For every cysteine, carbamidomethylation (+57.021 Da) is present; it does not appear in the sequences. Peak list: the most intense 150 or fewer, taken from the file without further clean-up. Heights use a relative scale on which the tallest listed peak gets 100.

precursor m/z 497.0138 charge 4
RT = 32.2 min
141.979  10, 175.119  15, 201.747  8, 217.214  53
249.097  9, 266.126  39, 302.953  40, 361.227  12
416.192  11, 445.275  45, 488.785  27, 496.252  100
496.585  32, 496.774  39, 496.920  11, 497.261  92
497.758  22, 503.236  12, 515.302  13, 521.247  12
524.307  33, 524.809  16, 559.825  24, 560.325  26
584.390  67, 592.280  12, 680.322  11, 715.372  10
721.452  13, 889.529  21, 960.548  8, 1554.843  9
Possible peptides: {"HQPASASSTAASPAHPAKLR": "99%"}
PTMs: none
Formula: C84H137N29O27
Calculated monoisotopic mass: 1984.0239 Da
Precursor error: +1.1 ppm
Intensity explained: 46%
Bond coverage: 10 of 19
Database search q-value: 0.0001
Protein's organism: Homo sapiens
Precursor neutral mass: 1984.026 Da
Residues the ladder does not order: H1-Q2, P3-S5, S7-T9, P13-A14, P16-L19
Peak labels:
175.119	y1
249.097	b2-NH3
266.126	b2
361.227	y6(2+)
445.275	y8(2+)
488.785	y9(2+)
503.236	b5-H2O
515.302	y10-H2O(2+)
521.247	b5
524.307	y10(2+)
524.809	y10(2+) isotope
559.825	y11(2+)
560.325	y11(2+) isotope
584.390	y5
592.280	b6
721.452	y6
889.529	y8

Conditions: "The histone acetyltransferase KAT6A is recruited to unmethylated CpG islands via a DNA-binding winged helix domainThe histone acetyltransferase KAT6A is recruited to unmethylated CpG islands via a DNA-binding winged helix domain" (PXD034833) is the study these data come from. The sample originates from Homo sapiens. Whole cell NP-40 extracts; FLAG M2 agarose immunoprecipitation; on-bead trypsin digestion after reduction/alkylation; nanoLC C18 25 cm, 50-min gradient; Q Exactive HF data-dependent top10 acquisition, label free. Conditions of this sample: strain: HEK293; material: cells; extract: FLAG immunoprecipitation. Proteolytic enzyme: trypsin. Instrument used: Q Exactive HF. Fragmentation used: HCD.